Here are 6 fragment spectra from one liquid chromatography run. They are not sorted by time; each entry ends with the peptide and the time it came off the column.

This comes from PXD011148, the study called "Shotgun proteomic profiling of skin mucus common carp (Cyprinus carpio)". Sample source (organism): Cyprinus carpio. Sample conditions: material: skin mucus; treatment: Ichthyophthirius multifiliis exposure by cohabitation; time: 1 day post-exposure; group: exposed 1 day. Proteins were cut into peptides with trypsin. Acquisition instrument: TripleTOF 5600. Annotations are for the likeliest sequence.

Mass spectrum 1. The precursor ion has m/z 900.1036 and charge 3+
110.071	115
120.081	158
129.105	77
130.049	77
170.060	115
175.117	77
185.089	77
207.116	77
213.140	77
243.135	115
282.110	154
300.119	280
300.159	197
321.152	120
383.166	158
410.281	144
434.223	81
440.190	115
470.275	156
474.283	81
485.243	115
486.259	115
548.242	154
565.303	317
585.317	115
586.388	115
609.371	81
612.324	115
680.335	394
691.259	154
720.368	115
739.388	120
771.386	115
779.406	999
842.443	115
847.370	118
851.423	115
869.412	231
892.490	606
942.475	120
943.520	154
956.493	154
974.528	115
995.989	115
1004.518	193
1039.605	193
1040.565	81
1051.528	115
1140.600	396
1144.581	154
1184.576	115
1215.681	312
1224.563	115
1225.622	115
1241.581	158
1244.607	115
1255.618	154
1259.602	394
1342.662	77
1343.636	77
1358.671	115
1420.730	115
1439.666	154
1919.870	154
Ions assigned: 779.406 y6 | 892.490 y7 | 1140.600 y9 | 680.335 y5 | 1259.602 b12 | 565.303 y4 | 300.119 SDP internal | 300.159 b3 | 120.081 immonium F | 1241.581 b12-H2O | 282.110 SDP-H2O internal | 956.493 b9 | 1144.581 b11 | 1255.618 y10 | 1919.870 b18 | 321.152 y2-NH3 | 110.071 immonium H | 720.368 y12²⁺ | 175.117 y1 | 1342.662 y11
Matches:
1. DAILGVHYSTSDPSDTFLVDNIYR - 99%
Elution time: 86.8 minutes

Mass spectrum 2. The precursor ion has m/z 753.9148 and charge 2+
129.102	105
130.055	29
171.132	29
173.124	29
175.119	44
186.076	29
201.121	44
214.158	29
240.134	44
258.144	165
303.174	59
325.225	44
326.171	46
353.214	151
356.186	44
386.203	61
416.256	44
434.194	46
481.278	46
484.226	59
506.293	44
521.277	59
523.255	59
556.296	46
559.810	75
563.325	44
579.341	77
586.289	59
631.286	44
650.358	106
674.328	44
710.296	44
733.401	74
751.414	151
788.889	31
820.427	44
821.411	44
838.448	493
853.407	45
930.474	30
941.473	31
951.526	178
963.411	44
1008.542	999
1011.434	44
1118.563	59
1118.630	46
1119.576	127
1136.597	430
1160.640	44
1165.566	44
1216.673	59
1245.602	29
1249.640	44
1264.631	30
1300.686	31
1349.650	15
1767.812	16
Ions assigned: 1008.542 y9 | 838.448 y7 | 1136.597 y10 | 951.526 y8 | 258.144 b3 | 353.214 b4-H2O | 751.414 y6 | 1119.576 y10-NH3 | 650.358 y5 | 559.810 y10-H2O²⁺ | 733.401 y6-H2O | 386.203 GSLQ internal | 303.174 y2 | 481.278 b5-H2O | 416.256 y3 | 820.427 y7-H2O | 175.119 y1 | 201.121 SL internal | 240.134 b3-H2O | 821.411 y7-NH3
Matches:
1. LGSLQGISTAYIQR - 99%
Elution time: 53.1 minutes

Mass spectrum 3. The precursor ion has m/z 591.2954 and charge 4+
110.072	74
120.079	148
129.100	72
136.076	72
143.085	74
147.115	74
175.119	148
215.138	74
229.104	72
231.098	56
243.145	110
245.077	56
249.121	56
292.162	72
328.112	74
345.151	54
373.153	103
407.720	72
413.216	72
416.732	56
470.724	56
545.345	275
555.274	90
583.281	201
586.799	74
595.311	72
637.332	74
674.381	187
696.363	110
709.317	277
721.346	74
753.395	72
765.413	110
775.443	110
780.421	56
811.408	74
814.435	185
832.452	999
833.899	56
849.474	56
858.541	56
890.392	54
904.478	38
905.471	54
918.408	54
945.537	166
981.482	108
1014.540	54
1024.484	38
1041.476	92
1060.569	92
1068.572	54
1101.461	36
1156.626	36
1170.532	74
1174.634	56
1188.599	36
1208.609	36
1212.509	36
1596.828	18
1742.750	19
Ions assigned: 832.452 y7 | 709.317 b12²⁺ | 545.345 y4 | 583.281 b5 | 674.381 y5 | 814.435 y7-H2O | 945.537 y8 | 120.079 immonium F | 175.119 y1 | 775.443 y6 | 696.363 b6 | 1060.569 y9 | 1041.476 b9 | 110.072 immonium H | 586.799 parent-H2O⁴⁺ | 1170.532 b10-H2O | 407.720 y7-H2O²⁺ | 413.216 b7²⁺ | 231.098 TE internal | 245.077 ED internal | 416.732 y7²⁺ | 470.724 b8²⁺ | 833.899 y14²⁺
Matches:
1. STKEHLEDTFNDLGTEELKR - 99%
Elution time: 41.7 minutes

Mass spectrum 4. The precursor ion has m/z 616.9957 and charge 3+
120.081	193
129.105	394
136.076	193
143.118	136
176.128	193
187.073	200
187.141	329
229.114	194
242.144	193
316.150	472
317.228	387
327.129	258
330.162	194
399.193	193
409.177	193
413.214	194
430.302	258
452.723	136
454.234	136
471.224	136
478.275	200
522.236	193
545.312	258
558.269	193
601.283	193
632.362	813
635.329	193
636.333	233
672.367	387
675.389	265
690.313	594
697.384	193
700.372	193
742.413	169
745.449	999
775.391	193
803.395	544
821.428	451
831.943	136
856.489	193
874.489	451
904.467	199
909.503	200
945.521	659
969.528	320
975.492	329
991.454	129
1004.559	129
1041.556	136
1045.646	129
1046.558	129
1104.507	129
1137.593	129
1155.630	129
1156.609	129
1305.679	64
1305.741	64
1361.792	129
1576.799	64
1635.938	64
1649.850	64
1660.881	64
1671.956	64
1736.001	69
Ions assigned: 745.449 y7 | 632.362 y6 | 945.521 y9 | 690.313 b6 | 803.395 b7 | 316.150 LSD internal | 874.489 y8 | 975.492 b9 | 430.302 y4 | 187.073 b2 | 856.489 y8-H2O | 452.723 b8²⁺ | 831.943 y15²⁺ | 1046.558 y10 | 1104.507 b10
Matches:
1. GELKDM[+15.9949]LTAELSDILGK - 99%
Elution time: 92.8 minutes

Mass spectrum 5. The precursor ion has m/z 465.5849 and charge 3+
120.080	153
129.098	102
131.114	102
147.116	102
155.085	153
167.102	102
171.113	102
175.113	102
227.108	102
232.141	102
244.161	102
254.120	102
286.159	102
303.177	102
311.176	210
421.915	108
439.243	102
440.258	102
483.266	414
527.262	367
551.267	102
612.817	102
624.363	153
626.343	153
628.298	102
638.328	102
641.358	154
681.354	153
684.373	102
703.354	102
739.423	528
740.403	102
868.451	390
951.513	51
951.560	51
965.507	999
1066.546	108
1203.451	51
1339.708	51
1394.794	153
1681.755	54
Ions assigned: 965.507 y8 | 739.423 y6 | 483.266 y8²⁺ | 868.451 y7 | 527.262 y4 | 311.176 b4-H2O | 626.343 y5 | 1066.546 y9 | 171.113 b2 | 303.177 y2 | 612.817 y11²⁺
Matches:
1. LGSATPELVSHQR - 99%
Elution time: 17.7 minutes

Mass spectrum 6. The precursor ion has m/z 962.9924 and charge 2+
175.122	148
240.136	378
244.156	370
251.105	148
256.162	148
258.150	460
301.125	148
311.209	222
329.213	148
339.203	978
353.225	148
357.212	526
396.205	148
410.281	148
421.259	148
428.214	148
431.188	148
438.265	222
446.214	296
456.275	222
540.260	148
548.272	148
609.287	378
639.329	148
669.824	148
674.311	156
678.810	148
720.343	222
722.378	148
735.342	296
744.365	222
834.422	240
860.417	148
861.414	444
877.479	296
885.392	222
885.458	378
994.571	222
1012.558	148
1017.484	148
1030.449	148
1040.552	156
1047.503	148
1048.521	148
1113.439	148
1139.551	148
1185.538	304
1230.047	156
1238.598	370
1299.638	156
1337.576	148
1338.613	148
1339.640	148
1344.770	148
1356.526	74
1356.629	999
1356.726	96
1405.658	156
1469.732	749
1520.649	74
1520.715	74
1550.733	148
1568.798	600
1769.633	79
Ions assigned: 1356.629 y11 | 339.203 b4-H2O | 1469.732 y12 | 1568.798 y13 | 357.212 b4 | 258.150 b3 | 240.136 b3-H2O | 609.287 y5 | 1185.538 y9 | 877.479 b9 | 834.422 y14²⁺ | 438.265 b5-H2O | 456.275 b5 | 1040.552 b10 | 428.214 y4-H2O | 678.810 y11²⁺ | 722.378 y6 | 1012.558 a10 | 1338.613 y11-H2O | 1550.733 y13-H2O
Matches:
1. GVTVVIGNHYYLYDSPK - 99%
Elution time: 52.8 minutes